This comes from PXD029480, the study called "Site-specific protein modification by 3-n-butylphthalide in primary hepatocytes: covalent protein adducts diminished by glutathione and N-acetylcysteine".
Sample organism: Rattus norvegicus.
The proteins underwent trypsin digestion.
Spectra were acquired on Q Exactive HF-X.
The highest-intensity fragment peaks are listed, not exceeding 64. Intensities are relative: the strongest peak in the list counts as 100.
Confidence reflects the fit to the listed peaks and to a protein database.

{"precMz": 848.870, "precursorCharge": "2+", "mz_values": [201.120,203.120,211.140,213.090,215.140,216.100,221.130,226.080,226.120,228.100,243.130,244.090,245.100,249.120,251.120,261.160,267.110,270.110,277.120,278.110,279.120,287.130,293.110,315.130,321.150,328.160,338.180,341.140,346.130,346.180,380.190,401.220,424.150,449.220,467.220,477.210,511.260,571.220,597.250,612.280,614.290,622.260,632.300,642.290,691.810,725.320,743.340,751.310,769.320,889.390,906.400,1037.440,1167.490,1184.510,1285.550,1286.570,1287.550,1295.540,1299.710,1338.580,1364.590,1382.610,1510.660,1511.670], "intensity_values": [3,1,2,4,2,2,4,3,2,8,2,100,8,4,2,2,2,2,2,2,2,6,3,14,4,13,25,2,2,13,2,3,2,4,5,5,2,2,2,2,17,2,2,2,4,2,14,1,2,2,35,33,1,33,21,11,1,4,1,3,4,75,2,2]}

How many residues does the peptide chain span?
The peptide is 14 residues long.

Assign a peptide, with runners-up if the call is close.
DAGAPTFMYEFEYR (secure, 99%)

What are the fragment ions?
338.180  y2
467.220  y3
614.290  y4
743.340  y5
906.400  y6
1037.440  y7
1184.510  y8
1285.550  y9
1382.610  y10
691.810  y10 2+
1510.660  y12
244.090  b3
315.130  b4
321.150  y2-NH3
449.220  y3-H2O
725.320  y5-H2O
889.390  y6-NH3
1167.490  y8-NH3
1364.590  y10-H2O
226.080  b3-H2O
642.290  b7-H2O
216.100  a3
226.120  internal GAP
277.120  internal EF
571.220  internal FMYE
769.320  internal PTFMYE
1511.670  y12 13C

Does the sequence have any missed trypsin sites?
None.

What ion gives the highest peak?
The peak at m/z 244.090 is the ion b3, which here means the first 3 residues (DAG), charge 1+.

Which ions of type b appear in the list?
b3 and b4.